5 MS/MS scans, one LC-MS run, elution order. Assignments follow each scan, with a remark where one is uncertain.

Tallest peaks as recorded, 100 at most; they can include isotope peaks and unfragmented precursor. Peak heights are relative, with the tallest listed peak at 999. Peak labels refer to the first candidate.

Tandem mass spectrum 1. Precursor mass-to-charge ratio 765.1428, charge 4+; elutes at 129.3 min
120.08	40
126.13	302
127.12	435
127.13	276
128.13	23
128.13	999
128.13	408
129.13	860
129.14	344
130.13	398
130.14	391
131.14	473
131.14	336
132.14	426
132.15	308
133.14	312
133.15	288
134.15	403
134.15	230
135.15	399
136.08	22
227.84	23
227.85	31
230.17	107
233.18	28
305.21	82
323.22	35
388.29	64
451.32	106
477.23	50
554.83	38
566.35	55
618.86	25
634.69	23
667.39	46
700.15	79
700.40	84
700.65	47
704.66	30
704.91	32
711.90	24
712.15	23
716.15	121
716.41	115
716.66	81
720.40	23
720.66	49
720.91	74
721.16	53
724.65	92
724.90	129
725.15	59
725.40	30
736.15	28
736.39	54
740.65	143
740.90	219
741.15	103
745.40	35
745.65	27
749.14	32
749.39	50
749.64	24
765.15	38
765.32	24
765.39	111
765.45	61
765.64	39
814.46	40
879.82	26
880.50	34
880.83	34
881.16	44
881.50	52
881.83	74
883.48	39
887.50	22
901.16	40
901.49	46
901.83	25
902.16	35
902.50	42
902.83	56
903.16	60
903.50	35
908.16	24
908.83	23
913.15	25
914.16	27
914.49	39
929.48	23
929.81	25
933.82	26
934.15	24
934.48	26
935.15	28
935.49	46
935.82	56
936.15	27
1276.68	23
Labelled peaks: 451.32 (y1), 566.35 (y2), 667.39 (y3), 814.46 (y4), 883.48 (y5-98), 554.83 (b5-98^2+), 618.86 (b6-98^2+), 740.65 (prec-98^4+), 749.14 (prec-64^4+), 120.08 (F immonium), 136.08 (Y immonium), 305.21 (cleaved tag), 126.13 (reporter ion), 127.12 (reporter ion), 127.13 (reporter ion), 128.13 (reporter ion), 128.13 (reporter ion), 128.13 (reporter ion), 129.13 (reporter ion), 129.14 (reporter ion), 130.13 (reporter ion), 130.14 (reporter ion), 131.14 (reporter ion), 131.14 (reporter ion), 132.14 (reporter ion), 132.15 (reporter ion), 133.14 (reporter ion), 133.15 (reporter ion), 134.15 (reporter ion), 134.15 (reporter ion), 135.15 (reporter ion), 740.90 (prec-98^4+ M+1), 741.15 (prec-98^4+ M+2), 749.39 (prec-64^4+ M+1), 749.64 (prec-64^4+ M+2)
Matches:
- [TMTpro]-K[TMTpro]TSNS[Phospho]QK[TMTpro]YM[Oxidation]S[Phospho]FTDK[TMTpro] (confidence 95%)
Modifications: a TMTpro tag on the N-terminus, a TMTpro tag on K1, phosphorylation on S5, a TMTpro tag on K7, oxidation on M9, phosphorylation on S10 and a TMTpro tag on K14
Taxon: Homo sapiens
Measured neutral mass: 3056.542 Da
Residues the ladder does not order: K1-S10

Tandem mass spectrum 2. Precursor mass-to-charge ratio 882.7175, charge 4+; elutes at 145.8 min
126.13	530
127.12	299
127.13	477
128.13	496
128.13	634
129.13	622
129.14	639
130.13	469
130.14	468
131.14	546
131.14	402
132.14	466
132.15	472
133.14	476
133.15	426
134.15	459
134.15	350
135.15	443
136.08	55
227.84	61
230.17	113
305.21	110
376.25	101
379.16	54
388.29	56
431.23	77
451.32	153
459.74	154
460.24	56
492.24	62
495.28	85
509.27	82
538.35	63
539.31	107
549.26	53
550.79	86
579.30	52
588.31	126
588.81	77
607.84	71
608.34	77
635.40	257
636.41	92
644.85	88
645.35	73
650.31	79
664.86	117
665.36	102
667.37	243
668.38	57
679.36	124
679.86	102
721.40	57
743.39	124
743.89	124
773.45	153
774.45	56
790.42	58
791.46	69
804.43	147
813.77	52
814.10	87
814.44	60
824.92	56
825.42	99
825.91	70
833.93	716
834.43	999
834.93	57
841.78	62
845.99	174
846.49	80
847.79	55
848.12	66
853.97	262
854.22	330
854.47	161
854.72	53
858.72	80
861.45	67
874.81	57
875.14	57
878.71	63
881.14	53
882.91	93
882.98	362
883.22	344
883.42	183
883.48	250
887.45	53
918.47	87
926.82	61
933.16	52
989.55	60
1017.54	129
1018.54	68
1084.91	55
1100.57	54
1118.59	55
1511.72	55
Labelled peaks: 451.32 (y1), 538.35 (y2), 635.40 (y3), 1100.57 (y14^2+), 607.84 (b8^2+), 664.86 (b9^2+), 721.40 (b10^2+), 813.77 (b16^3+), 791.46 (y5-98), 136.08 (Y immonium), 305.21 (cleaved tag), 126.13 (reporter ion), 127.12 (reporter ion), 127.13 (reporter ion), 128.13 (reporter ion), 128.13 (reporter ion), 129.13 (reporter ion), 129.14 (reporter ion), 130.13 (reporter ion), 130.14 (reporter ion), 131.14 (reporter ion), 131.14 (reporter ion), 132.14 (reporter ion), 132.15 (reporter ion), 133.14 (reporter ion), 133.15 (reporter ion), 134.15 (reporter ion), 134.15 (reporter ion), 135.15 (reporter ion), 608.34 (b8^2+ M+1), 636.41 (y3 M+1), 665.36 (b9^2+ M+1), 814.10 (b16^3+ M+1), 814.44 (b16^3+ M+2)
Matches:
- [TMTpro]-RPEPSTLENITDDK[TMTpro]YATVSS[Phospho]PSK[TMTpro] (confidence 85%)
- [TMTpro]-RPEPSTLENITDDK[TMTpro]YATVS[Phospho]SPSK[TMTpro] (confidence 5%)
Modifications: a TMTpro tag on the N-terminus, a TMTpro tag on K14, phosphorylation on S20 and a TMTpro tag on K23
Taxon: Homo sapiens
Measured neutral mass: 3526.841 Da
Residues the ladder does not order: R1-E8, T11-A16, T17-S20

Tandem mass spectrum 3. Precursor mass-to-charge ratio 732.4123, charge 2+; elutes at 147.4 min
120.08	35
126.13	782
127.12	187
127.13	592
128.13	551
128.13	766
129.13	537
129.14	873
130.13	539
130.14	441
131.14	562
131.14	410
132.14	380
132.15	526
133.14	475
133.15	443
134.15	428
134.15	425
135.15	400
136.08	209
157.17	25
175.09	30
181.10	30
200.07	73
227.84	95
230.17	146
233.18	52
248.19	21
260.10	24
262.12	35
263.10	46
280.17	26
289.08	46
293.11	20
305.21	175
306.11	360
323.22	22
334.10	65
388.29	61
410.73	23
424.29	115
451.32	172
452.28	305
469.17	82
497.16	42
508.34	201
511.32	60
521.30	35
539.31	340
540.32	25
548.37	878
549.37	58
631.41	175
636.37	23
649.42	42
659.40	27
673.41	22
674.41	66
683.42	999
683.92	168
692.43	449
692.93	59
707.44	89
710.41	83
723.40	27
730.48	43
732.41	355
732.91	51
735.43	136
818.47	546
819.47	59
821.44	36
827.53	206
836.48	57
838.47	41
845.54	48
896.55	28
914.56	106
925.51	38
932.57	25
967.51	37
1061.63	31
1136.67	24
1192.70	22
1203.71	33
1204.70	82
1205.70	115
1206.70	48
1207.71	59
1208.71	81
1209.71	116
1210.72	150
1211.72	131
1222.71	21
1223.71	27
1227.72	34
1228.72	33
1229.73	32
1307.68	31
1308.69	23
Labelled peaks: 451.32 (y1), 548.37 (y2), 925.51 (y5), 452.28 (b1), 539.31 (b2), 636.37 (b3), 735.43 (b4), 631.41 (y3-98), 730.48 (y4-98), 827.53 (y5-98), 914.56 (y6-98), 521.30 (b2-18), 818.47 (b5-98), 424.29 (a1), 511.32 (a2), 707.44 (a4), 683.42 (prec-98^2+), 723.40 (prec-18^2+), 732.41 (prec^2+), 120.08 (F immonium), 305.21 (cleaved tag), 126.13 (reporter ion), 127.12 (reporter ion), 127.13 (reporter ion), 128.13 (reporter ion), 128.13 (reporter ion), 129.13 (reporter ion), 129.14 (reporter ion), 130.13 (reporter ion), 130.14 (reporter ion), 131.14 (reporter ion), 131.14 (reporter ion), 132.14 (reporter ion), 132.15 (reporter ion), 133.14 (reporter ion), 133.15 (reporter ion), 134.15 (reporter ion), 134.15 (reporter ion), 135.15 (reporter ion), 540.32 (b2 M+1), 549.37 (y2 M+1), 683.92 (prec-98^2+ M+1), 732.91 (prec^2+ M+1), 819.47 (b5-98 M+1)
Matches:
- [TMTpro]-FSPVT[Phospho]PK[TMTpro] (confidence 99%)
Modifications: a TMTpro tag on the N-terminus, phosphorylation on T5 and a TMTpro tag on K7
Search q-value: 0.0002
Taxon: Homo sapiens
Measured neutral mass: 1462.810 Da
Residues the ladder does not order: none

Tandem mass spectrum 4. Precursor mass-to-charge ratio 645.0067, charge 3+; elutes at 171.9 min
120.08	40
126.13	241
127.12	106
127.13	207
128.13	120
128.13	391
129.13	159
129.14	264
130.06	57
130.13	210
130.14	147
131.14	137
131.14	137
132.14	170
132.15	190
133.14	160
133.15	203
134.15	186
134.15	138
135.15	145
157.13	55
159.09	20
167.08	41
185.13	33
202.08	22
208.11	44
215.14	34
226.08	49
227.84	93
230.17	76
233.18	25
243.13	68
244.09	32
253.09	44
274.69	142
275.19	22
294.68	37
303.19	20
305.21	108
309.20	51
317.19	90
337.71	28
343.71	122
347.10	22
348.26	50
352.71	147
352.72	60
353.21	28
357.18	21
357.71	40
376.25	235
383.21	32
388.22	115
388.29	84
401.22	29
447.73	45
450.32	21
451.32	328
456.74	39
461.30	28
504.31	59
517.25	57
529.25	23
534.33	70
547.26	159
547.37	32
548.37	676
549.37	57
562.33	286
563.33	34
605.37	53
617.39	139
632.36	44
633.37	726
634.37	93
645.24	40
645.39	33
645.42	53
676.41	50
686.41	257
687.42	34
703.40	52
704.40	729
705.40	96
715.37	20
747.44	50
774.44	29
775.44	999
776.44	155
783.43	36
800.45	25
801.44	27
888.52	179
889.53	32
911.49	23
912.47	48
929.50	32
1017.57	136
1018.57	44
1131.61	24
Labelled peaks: 451.32 (y1), 548.37 (y2), 274.69 (y2^2+), 715.37 (y3), 376.25 (b1), 562.33 (b2), 633.37 (b3), 704.40 (b4), 775.44 (b5), 888.52 (b6), 1017.57 (b7), 1131.61 (b8), 617.39 (y3-98), 309.20 (y3-98^2+), 352.72 (y4-98^2+), 348.26 (a1), 534.33 (a2), 605.37 (a3), 676.41 (a4), 747.44 (a5), 157.13 (AL-28 internal), 185.13 (AL internal), 202.08 (NS internal), 215.14 (LE-28 internal), 226.08 (EN-18 internal), 243.13 (LE internal), 244.09 (EN internal), 357.18 (LEN internal), 159.09 (W immonium), 305.21 (cleaved tag), 126.13 (reporter ion), 127.12 (reporter ion), 127.13 (reporter ion), 128.13 (reporter ion), 128.13 (reporter ion), 129.13 (reporter ion), 129.14 (reporter ion), 130.13 (reporter ion), 130.14 (reporter ion), 131.14 (reporter ion), 131.14 (reporter ion), 132.14 (reporter ion), 132.15 (reporter ion), 133.14 (reporter ion), 133.15 (reporter ion), 134.15 (reporter ion), 134.15 (reporter ion), 135.15 (reporter ion), 275.19 (y2^2+ M+1), 549.37 (y2 M+1), 563.33 (b2 M+1), 634.37 (b3 M+1), 705.40 (b4 M+1), 776.44 (b5 M+1), 889.53 (b6 M+1), 1018.57 (b7 M+1)
Matches:
- [TMTpro]-AWAAALENSS[Phospho]PK[TMTpro] (confidence 99%)
Modifications: a TMTpro tag on the N-terminus, phosphorylation on S10 and a TMTpro tag on K12
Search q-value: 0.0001
Taxon: Homo sapiens
Measured neutral mass: 1931.998 Da
Residues the ladder does not order: none

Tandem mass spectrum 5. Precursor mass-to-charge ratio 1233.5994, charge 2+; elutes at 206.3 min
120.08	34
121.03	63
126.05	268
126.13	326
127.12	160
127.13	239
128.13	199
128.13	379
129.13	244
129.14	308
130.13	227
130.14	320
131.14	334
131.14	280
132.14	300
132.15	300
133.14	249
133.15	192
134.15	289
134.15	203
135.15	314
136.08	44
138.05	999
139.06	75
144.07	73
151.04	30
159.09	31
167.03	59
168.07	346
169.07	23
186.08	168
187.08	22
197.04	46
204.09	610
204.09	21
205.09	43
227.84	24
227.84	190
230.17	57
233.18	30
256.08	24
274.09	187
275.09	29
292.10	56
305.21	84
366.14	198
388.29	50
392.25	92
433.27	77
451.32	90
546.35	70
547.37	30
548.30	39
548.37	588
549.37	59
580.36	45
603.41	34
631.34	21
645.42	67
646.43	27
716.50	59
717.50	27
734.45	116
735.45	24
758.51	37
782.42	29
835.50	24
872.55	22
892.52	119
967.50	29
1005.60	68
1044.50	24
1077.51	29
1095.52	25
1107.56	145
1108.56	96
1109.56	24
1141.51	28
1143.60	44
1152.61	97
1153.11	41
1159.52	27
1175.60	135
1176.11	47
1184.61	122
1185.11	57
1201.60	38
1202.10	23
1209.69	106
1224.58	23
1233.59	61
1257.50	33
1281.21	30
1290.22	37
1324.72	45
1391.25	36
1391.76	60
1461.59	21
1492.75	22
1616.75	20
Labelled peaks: 451.32 (y1), 548.37 (y2), 734.45 (y3), 835.50 (y4), 892.52 (y5), 1005.60 (y6), 1209.69 (y8), 1324.72 (y9), 392.25 (b1), 1257.50 (b8), 1461.59 (b10), 548.30 (b3-98), 1044.50 (b7-98), 1159.52 (b8-98), 1184.61 (prec-98^2+), 1201.60 (prec-64^2+), 1224.58 (prec-18^2+), 1233.59 (prec^2+), 120.08 (F immonium), 136.08 (Y immonium), 159.09 (W immonium), 305.21 (cleaved tag), 126.13 (reporter ion), 127.12 (reporter ion), 127.13 (reporter ion), 128.13 (reporter ion), 128.13 (reporter ion), 129.13 (reporter ion), 129.14 (reporter ion), 130.13 (reporter ion), 130.14 (reporter ion), 131.14 (reporter ion), 131.14 (reporter ion), 132.14 (reporter ion), 132.15 (reporter ion), 133.14 (reporter ion), 133.15 (reporter ion), 134.15 (reporter ion), 134.15 (reporter ion), 135.15 (reporter ion), 549.37 (y2 M+1), 735.45 (y3 M+1), 1185.11 (prec-98^2+ M+1), 1202.10 (prec-64^2+ M+1)
Matches:
- [TMTpro]-SSS[Phospho]M[Oxidation]SYVDGFIGTWPK[TMTpro] (confidence 75%)
- [TMTpro]-SSSM[Oxidation]S[Phospho]YVDGFIGTWPK[TMTpro] (confidence 20%)
Taxon: Homo sapiens
Measured neutral mass: 2465.184 Da

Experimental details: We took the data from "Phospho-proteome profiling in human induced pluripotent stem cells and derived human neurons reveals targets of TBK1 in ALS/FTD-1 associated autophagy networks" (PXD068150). Sample origin: Homo sapiens. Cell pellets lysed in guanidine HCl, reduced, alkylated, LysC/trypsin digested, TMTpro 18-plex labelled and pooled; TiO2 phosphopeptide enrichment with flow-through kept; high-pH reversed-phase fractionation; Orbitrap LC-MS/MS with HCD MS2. Experimental condition: method: TMTpro 18-plex, Orbitrap HCD MS2. The enzyme used for digestion was trypsin. Peptide fragmentation: HCD.